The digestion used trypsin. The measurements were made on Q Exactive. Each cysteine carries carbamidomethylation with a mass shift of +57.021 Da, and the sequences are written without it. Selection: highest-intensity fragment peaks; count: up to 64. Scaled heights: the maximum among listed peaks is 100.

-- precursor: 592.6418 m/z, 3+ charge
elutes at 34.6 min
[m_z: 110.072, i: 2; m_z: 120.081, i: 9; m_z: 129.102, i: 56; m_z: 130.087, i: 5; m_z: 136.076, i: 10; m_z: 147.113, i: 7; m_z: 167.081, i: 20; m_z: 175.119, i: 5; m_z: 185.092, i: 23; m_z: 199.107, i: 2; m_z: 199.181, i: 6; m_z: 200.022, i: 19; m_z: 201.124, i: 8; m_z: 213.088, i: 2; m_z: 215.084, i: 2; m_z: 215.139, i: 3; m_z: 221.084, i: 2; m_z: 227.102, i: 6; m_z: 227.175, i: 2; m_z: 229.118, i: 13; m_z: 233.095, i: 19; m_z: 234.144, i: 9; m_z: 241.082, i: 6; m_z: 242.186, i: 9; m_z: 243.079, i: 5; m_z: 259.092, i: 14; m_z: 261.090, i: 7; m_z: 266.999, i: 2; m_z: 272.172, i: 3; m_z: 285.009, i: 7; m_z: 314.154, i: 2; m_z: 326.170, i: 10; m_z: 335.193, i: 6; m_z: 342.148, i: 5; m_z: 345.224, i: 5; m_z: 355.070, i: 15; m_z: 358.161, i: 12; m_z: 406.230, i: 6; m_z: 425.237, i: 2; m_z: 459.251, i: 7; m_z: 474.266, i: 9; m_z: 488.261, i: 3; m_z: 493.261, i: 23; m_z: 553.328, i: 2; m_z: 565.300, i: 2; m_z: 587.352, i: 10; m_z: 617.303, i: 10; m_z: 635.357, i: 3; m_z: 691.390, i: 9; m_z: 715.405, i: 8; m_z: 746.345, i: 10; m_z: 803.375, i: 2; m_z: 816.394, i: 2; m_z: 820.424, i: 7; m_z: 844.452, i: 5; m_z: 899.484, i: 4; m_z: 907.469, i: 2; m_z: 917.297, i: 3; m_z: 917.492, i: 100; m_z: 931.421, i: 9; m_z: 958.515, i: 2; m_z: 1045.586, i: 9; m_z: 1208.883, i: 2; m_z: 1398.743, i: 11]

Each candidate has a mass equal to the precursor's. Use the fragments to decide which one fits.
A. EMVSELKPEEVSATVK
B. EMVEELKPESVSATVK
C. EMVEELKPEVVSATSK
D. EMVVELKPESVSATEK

C (EMVEELKPEVVSATSK). b and y ion matches: 2 for A, 6 for B, 10 for C and 2 for D.

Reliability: very high, 99%
Fragment ions:
129.10: y1-H2O
130.09: y1-NH3
147.11: y1
233.10: a2
234.14: y2
243.08: b2-H2O
261.09: b2
326.17: PEV internal
335.19: y3
342.15: b3-H2O
358.16: VEE internal
406.23: y4
425.24: PEVV internal
459.25: y9^2
493.26: y5
635.36: y12-H2O^2
691.39: y7
899.48: y9-H2O
917.49: y9
1045.59: y10
1398.74: y13-H2O